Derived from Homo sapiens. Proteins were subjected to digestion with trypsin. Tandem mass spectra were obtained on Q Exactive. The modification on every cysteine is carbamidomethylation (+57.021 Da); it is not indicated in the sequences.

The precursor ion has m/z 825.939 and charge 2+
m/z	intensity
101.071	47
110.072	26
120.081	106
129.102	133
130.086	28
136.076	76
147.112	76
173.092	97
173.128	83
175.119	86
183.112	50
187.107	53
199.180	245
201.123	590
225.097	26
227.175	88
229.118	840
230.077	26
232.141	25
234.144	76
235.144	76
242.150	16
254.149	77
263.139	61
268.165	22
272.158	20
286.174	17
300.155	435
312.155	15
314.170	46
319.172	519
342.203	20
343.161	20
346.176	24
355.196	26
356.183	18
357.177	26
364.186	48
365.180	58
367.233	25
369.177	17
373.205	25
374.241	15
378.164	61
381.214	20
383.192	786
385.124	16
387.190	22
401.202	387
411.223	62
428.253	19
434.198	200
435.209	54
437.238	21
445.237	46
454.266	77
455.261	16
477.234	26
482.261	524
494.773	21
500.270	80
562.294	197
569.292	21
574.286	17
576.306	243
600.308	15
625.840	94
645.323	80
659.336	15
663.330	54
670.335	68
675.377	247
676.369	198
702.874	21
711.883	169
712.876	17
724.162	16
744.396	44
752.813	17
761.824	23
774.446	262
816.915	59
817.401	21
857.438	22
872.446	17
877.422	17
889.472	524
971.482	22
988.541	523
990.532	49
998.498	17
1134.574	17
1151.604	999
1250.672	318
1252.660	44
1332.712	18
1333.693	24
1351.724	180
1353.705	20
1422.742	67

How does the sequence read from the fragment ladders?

The uncharged mass of the precursor at m/z 825.939 (2+) is 1649.863 Da.

y ladder, starting at 19.018 for water plus a proton, read from the C-terminus:
y1 175.119: +156.101 = R
y2 232.141: +57.022 = G
y3 319.172: +87.031 = S
y4 434.198: +115.026 = D
y5 562.294: +128.096 = K
y6 675.377: +113.083 = L/I
y7 774.446: +99.069 = V
y8 889.472: +115.026 = D
y9 988.541: +99.069 = V
y10 1151.604: +163.063 = Y
y11 1250.672: +99.068 = V
y12 1351.724: +101.052 = T
Gap between the last y ion and the whole peptide (MH+): 299.15 = a gap, perhaps L/I + W

b series, read from the N-terminus, starting from a proton (1.007):
b2 229.118: +228.111 = a gap, perhaps D + L/I, or E + V, or M + P
b3 300.155: +71.037 = A
b4 401.202: +101.047 = T
b5 500.270: +99.068 = V
b6 663.330: +163.060 = Y
b8 877.422: +214.092 = a gap, perhaps D + V
b? 1332.712: +455.290 = an unread stretch
Gap from the last b ion to MH+ - H2O: 300.15 = an unread stretch

Combined: [gap 228.111]ATVYVDVLKDSGR. These steps give only the mass of each gap. Each L may be isoleucine.

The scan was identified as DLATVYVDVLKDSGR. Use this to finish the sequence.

DL accounts for the 228.111 gap (calc. 228.111).
Calculated mass 1649.862 Da; observed 1649.863 Da.

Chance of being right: 0.99
Labelled peaks:
175.119 y1
232.141 y2
319.172 y3
434.198 y4
562.294 y5
675.377 y6
774.446 y7
889.472 y8
445.237 y8^2+
988.541 y9
494.773 y9^2+
1151.604 y10
576.306 y10^2+
1250.672 y11
625.840 y11^2+
1351.724 y12
676.369 y12^2+
711.883 y13^2+
229.118 b2
300.155 b3
401.202 b4
500.270 b5
663.330 b6
877.422 b8
1332.712 b12
872.446 y8-NH3
1134.574 y10-NH3
702.874 y13-H2O^2+
383.192 b4-H2O
482.261 b5-H2O
645.323 b6-H2O
744.396 b7-H2O
201.123 a2
272.158 a3
373.205 a4
173.092 internal AT
235.144 internal VY-CO
263.139 internal VY
268.165 internal LAT-H2O
286.174 internal LAT
314.170 internal VDV
346.176 internal TVY-H2O
364.186 internal TVY
378.164 internal YVD
477.234 internal VYVD
136.076 immonium Y